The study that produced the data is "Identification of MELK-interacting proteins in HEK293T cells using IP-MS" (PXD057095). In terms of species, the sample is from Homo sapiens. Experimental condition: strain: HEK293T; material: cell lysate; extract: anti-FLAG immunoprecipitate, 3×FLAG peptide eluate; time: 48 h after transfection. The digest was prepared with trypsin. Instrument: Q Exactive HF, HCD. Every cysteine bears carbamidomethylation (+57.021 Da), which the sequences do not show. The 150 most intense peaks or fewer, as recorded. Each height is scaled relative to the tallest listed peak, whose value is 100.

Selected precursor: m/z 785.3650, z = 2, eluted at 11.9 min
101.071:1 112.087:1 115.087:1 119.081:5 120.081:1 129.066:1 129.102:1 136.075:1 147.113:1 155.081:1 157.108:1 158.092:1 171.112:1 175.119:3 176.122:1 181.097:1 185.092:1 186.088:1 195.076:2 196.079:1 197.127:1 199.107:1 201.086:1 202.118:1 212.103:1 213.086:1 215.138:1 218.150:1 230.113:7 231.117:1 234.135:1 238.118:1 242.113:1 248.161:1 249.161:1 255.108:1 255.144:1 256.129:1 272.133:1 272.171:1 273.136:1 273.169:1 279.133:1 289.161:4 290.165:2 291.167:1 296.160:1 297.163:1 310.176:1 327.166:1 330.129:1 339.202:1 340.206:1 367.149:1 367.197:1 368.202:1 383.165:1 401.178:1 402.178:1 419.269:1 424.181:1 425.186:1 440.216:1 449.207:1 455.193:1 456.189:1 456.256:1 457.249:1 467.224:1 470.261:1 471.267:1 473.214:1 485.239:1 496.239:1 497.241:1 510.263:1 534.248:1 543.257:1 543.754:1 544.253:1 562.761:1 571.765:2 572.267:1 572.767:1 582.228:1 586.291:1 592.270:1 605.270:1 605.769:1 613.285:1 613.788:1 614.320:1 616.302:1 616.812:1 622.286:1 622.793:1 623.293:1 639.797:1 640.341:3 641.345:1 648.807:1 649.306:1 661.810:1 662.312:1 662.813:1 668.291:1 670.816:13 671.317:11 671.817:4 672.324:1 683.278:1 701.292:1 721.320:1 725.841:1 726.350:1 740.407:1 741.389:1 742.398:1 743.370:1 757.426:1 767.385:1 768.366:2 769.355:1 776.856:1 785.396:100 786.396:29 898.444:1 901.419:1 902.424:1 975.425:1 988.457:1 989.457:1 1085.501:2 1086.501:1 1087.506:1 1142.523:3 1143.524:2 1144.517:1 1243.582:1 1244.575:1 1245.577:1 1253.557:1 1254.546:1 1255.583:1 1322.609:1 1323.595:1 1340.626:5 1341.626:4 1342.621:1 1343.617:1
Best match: TQPTGPSCTPSPSPR
Confidence: 90%
Modifications: only the fixed ones | Specificity: one end was not made by the enzyme | Order taken from the database: T1-Q2, P10-S11, P12-S13
Identified fragments: 101.071 -> Q immonium | 112.087 -> R-NH3 immonium | 155.081 -> GP internal | 157.108 -> y1-H2O | 158.092 -> y1-NH3 | 171.112 -> PT-CO internal | 175.119 -> y1 | 176.122 -> y1 13C | 181.097 -> PT-H2O internal | 185.092 -> PS internal | 199.107 -> PT internal | 202.118 -> a2 | 212.103 -> b2-H2O | 213.086 -> b2-NH3 | 230.113 -> b2 | 231.117 -> b2 13C | 238.118 -> PTG-H2O internal | 242.113 -> GPS internal | 255.144 -> y2-NH3 | 256.129 -> PTG internal | 272.171 -> y2 | 327.166 -> b3 | 440.216 -> PTGPS internal | 456.256 -> y4 | 467.224 -> b5-H2O | 485.239 -> b5 | 534.248 -> y10-H2O²⁺ | 543.257 -> y10²⁺ | 543.754 -> y10²⁺ 13C | 544.253 -> y10²⁺ 13C2 | 562.761 -> y11-H2O²⁺ | 571.765 -> y11²⁺ | 572.267 -> y11²⁺ 13C | 572.767 -> y11²⁺ 13C2 | 613.285 -> y12-H2O²⁺ | 613.788 -> y12-H2O²⁺ 13C | 622.286 -> y12²⁺ | 622.793 -> y12²⁺ 13C | 623.293 -> y12²⁺ 13C2 | 640.341 -> y6 | 641.345 -> y6 13C | 661.810 -> y13-H2O²⁺ | 662.312 -> y13-H2O²⁺ 13C | 662.813 -> y13-H2O²⁺ 13C2 | 670.816 -> y13²⁺ | 671.317 -> y13²⁺ 13C | 671.817 -> y13²⁺ 13C2 | 672.324 -> y13²⁺ 13C3 | 725.841 -> y14-H2O²⁺ | 741.389 -> y7 | 742.398 -> y7 13C | 776.856 -> p-NH3²⁺ | 901.419 -> y8 | 902.424 -> y8 13C | 988.457 -> y9 | 989.457 -> y9 13C | 1085.501 -> y10 | 1086.501 -> y10 13C | 1087.506 -> y10 13C2 | 1142.523 -> y11 | 1143.524 -> y11 13C | 1243.582 -> y12 | 1244.575 -> y12 13C | 1245.577 -> y12 13C2 | 1322.609 -> y13-H2O | 1323.595 -> y13-NH3 | 1340.626 -> y13 | 1341.626 -> y13 13C | 1342.621 -> y13 13C2 | 1343.617 -> y13 13C3